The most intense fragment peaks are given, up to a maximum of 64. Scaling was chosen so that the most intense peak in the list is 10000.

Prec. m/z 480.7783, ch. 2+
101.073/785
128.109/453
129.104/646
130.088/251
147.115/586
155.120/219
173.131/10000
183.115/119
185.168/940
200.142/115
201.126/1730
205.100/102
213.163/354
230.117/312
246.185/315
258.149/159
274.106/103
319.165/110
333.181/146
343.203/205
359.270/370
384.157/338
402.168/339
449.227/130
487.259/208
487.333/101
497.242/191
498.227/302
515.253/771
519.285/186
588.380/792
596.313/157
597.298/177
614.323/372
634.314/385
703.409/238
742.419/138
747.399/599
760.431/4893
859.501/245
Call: TVGDTQLVK
Estimated confidence: 0.99
Elemental formula: C41H73N11O15 | Calculated mass: 959.5288 Da | Precursor error: +13.8 ppm | Cleavages seen: 8 of 8 | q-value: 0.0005 | Specificity: one end was not made by the enzyme
Marked peaks:
101.073 → imm. Q
129.104 → y1-H2O+
130.088 → y1-NH3+
147.115 → y1+
173.131 → a2+
183.115 → b2-H2O+
185.168 → internal LV-CO
201.126 → b2+
213.163 → internal LV
230.117 → internal TQ
246.185 → y2+
258.149 → b3+
274.106 → internal GDT
343.203 → y6-H2O++
359.270 → y3+
402.168 → internal GDTQ
487.333 → y4+
588.380 → y5+
703.409 → y6+
742.419 → y7-H2O+
760.431 → y7+
859.501 → y8+

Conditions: Sample conditions: material: bacterial cells; medium: meat simulation medium; time: exponential growth phase. Enzyme: trypsin. For these measurements the instrument was Q Exactive HF-X and fragmentation was done by HCD.